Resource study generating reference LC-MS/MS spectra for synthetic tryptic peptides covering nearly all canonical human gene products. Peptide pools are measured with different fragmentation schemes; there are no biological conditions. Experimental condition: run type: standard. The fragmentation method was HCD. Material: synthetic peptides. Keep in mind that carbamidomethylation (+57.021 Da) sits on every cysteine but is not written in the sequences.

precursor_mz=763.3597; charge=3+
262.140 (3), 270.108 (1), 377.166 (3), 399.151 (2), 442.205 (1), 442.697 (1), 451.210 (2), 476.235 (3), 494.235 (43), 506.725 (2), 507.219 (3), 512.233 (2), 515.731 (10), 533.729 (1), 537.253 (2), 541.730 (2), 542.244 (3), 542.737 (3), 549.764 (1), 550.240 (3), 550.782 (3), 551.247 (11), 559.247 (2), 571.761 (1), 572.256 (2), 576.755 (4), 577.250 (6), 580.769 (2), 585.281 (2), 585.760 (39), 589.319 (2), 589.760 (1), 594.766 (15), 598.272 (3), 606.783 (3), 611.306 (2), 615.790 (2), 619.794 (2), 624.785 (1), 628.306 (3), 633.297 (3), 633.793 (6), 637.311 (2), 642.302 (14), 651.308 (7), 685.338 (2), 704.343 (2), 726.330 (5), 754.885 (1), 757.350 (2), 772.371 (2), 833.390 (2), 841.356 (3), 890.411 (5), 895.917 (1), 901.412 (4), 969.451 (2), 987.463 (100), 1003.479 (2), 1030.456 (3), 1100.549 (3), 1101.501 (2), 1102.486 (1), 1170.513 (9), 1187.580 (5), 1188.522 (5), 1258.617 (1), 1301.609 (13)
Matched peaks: 262.140 y2, 377.166 y3, 476.235 y4, 589.319 y5, 704.343 y6, 833.390 y7, 890.411 y8, 987.463 y9, 494.235 y9^2, 1100.549 y10, 550.782 y10^2, 1187.580 y11, 1258.617 y12, 685.338 b7, 772.371 b8, 901.412 b9, 451.210 b9^2, 1030.456 b10, 515.731 b10^2, 1101.501 b11, 551.247 b11^2, 1188.522 b12, 594.766 b12^2, 1301.609 b13, 651.308 b13^2, 969.451 y9-H2O, 442.205 b9-H2O^2, 442.697 b9-NH3^2, 506.725 b10-H2O^2, 507.219 b10-NH3^2, 542.244 b11-H2O^2, 542.737 b11-NH3^2, 1170.513 b12-H2O, 585.760 b12-H2O^2, 642.302 b13-H2O^2, 757.350 precursor-H2O^3, 399.151 internal PGED, 512.233 internal PGEDI, 611.306 internal PGEDIV
Proposed peptide: GAASRQNSEEASLPGEDIVDDK, confident
Modifications: none
Formula: C92H150N28O40
Explained intensity: 83%
Observed mass: 2287.057 Da